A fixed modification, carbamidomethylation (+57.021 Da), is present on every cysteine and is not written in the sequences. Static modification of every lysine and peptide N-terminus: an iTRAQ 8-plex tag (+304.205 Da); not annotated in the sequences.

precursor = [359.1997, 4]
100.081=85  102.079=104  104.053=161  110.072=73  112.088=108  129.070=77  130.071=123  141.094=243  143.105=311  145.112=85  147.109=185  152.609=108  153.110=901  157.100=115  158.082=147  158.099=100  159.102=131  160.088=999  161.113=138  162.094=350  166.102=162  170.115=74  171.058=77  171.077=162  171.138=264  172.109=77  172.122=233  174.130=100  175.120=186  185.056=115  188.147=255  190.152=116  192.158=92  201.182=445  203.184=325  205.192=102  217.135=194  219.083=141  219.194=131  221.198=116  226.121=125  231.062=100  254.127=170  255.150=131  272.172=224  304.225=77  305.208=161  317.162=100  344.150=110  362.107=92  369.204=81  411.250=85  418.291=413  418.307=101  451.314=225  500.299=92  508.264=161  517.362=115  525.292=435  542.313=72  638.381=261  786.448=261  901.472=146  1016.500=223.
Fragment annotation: 104.053 imm. M; 112.088 imm. R-17; 175.120 y1; 255.150 y2-17; 272.172 y2; 411.250 y3-17; 418.291 b1; 525.292 y4-17; 542.313 y4; 638.381 y5-17; 786.448 y6; 901.472 y7; 1016.500 y8
ID: LDDMINRPR
Confidence: 0.99
Formula: C53[13C]7H104N19[15N]O18S | Mass error: -4.6 ppm | Backbone bonds with an ion: 6 of 8 | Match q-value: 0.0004 | Organism: Mus musculus | Stretches of unproven order: M4-I5, N6-R7

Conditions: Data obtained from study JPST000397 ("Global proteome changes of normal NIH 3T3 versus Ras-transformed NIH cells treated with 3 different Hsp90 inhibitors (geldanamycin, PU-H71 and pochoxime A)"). Organism(s): Mus musculus. The sample: material: cultured fibroblast cells; time: 24 h treatment; medium: DMEM with 10% fetal bovine serum; mixed in run: normal NIH-3T3 and Ras-transformed NIH-3T3 cells treated with vehicle (DMSO), geldanamycin, PU-H71 or pochoxime A. Digestion was done with trypsin. Spectra were acquired on TripleTOF 5600.